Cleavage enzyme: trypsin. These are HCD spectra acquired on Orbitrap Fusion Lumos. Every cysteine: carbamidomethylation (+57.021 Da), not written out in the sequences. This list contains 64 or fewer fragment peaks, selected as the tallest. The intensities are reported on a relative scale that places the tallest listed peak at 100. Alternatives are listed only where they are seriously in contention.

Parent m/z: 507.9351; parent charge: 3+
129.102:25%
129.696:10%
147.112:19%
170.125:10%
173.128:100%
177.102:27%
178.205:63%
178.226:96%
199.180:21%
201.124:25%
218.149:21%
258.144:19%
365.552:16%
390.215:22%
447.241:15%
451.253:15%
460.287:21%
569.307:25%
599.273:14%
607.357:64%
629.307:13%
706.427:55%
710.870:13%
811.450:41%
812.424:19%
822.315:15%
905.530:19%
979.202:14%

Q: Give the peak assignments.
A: 173.128 = a2; 607.357 = y4; 706.427 = y5; 201.124 = b2; 129.102 = y1-H2O; 390.215 = int(FK(+114.04)); 218.149 = y2; 460.287 = y3; 147.112 = y1; 905.530 = y7; 599.273 = b6-H2O

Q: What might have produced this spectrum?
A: SLEGTEAQVFK(+114.04)AK (99%)

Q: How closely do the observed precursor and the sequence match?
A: Calculated m/z 507.9351 implies an error of 0.0 ppm.

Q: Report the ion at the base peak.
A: m/z 173.128 represents a2, namely the first 2 residues (SL), charge 1+, minus CO.

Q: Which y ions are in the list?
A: y1, y2, y3, y4, y5 and y7.